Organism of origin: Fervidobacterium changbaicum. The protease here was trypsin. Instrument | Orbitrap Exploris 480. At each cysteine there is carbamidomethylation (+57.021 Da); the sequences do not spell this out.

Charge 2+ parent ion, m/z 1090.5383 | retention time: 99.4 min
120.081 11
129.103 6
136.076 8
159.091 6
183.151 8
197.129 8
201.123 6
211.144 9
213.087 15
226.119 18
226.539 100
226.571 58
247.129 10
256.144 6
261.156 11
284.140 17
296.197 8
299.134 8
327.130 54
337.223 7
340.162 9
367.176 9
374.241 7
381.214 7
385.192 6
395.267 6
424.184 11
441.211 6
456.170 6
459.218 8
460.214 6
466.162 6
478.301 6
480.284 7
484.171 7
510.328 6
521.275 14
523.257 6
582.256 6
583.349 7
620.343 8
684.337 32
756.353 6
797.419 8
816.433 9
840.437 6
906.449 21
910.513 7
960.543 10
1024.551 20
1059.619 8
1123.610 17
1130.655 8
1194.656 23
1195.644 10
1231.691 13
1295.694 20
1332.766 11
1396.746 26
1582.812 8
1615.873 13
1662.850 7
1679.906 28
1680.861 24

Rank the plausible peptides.
SSPDNPWTTAVNLIYM[Oxidation]LNK
Estimated confidence: 0.99
Competing matches: none

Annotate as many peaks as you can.
129.103 y1-H2O, 136.076 Y immonium, 159.091 W immonium, 261.156 y2, 327.130 internal PDN, 374.241 y3, 424.184 internal PDNP, 484.171 b5-NH3, 521.275 y4, 620.343 y5-CH4SO, 684.337 y5, 797.419 y6, 840.437 y14(2+), 910.513 y7, 1024.551 y8, 1059.619 y9-CH4SO, 1123.610 y9, 1130.655 y10-CH4SO, 1194.656 y10, 1295.694 y11, 1396.746 y12, 1582.812 y13, 1615.873 y14-CH4SO, 1662.850 y14-NH3, 1679.906 y14

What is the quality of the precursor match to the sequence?
Error 0.0 ppm vs. calculated m/z 1090.5383.

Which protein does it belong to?
Alanine--glyoxylate aminotransferase family protein (CBS1_01050, A0ABX5QQ07), residues 230 to 248.